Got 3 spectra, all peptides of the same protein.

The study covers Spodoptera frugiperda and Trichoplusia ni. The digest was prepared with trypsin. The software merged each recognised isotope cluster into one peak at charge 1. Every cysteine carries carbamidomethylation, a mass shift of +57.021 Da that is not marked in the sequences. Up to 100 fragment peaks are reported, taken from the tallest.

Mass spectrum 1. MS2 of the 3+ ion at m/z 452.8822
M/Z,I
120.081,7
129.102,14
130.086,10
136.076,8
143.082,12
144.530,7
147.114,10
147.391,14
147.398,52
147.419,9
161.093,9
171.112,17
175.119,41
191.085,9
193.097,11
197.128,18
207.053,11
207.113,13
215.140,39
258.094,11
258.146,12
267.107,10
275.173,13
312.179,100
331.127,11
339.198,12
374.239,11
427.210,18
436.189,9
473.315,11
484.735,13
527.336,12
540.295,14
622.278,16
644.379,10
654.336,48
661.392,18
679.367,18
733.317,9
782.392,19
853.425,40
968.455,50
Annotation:
171.112: b_2
175.119: y_1
258.146: b_3
312.179: y_2
427.210: y_3
484.735: y_8^2+
540.295: y_4
622.278: y_11^2+
654.336: y_5
782.392: y_6
853.425: y_7
968.455: y_8
ID: IGSMDAQNIDHR (high)

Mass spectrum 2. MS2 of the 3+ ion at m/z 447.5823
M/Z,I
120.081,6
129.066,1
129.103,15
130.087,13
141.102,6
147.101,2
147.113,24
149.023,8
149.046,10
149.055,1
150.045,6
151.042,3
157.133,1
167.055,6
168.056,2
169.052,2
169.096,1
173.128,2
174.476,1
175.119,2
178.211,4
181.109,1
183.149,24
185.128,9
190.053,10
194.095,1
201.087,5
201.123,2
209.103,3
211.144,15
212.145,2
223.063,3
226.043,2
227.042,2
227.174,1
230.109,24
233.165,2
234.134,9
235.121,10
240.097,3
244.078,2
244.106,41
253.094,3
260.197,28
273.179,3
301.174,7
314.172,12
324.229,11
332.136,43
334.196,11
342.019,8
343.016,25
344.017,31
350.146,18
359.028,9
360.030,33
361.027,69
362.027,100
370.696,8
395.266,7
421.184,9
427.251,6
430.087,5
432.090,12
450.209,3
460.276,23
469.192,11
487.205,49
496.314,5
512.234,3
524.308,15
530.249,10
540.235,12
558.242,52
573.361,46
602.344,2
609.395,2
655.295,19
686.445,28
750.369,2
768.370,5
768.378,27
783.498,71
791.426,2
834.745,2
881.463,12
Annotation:
129.103: y_1-H2O
130.087: y_1-NH3
141.102: internal AP-CO
147.113: y_1
157.133: internal LA-CO
169.096: internal AP
181.109: internal HA-CO
183.149: internal PL-CO
185.128: internal LA
201.087: internal AE
209.103: internal HA
211.144: internal PL
227.174: internal LL
235.121: b_2
244.106: b_4^2+
253.094: internal DH
260.197: y_2
314.172: internal LAE
324.229: internal PLL
332.136: b_3-H2O
350.146: b_3
395.266: internal APLL
421.184: internal PDHA
460.276: y_4
469.192: b_4-H2O
487.205: b_4
524.308: internal PLLAE
530.249: a_5
540.235: b_5-H2O
558.242: b_5
573.361: y_5
602.344: y_11^2+
655.295: b_6
686.445: y_6
750.369: b_7-H2O
768.378: b_7
783.498: y_7
881.463: b_8
ID: HPDHAPLLAELK (high)

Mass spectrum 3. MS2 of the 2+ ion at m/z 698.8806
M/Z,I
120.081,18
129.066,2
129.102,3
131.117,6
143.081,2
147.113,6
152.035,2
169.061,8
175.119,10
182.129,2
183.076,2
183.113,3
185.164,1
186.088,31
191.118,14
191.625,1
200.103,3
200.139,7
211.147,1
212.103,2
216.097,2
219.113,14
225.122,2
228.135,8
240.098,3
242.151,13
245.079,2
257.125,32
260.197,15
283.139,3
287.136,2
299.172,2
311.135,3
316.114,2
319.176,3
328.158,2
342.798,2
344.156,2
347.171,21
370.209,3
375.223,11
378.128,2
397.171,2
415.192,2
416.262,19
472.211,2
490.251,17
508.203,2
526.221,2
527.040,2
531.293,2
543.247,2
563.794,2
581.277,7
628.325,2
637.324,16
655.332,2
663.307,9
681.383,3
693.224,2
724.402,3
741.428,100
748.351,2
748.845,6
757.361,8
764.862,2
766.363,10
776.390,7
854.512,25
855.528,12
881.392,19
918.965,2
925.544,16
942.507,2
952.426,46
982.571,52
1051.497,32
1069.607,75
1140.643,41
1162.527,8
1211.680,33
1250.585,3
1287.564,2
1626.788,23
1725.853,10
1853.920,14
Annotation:
129.066: internal GA
143.081: internal AA
169.061: b_2-NH3
175.119: y_1
186.088: b_2
200.103: internal QA
216.097: internal ASG
240.098: b_3-NH3
242.151: internal QL
257.125: b_3
287.136: internal AASG
311.135: b_4-NH3
328.158: b_4
415.192: b_5
416.262: y_3
472.211: b_6
526.221: b_7-NH3
531.293: y_4
543.247: b_7
724.402: y_6-NH3
741.428: y_6
854.512: y_7
925.544: y_8
982.571: y_9
1069.607: y_10
1140.643: y_11
1211.680: y_12
ID: GQAASGALPLDQLR (high)

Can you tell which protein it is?
Dedicator of cytokinesis protein 1 isoform X1 (LOC113495489, A0A7E5VP45, Trichoplusia ni).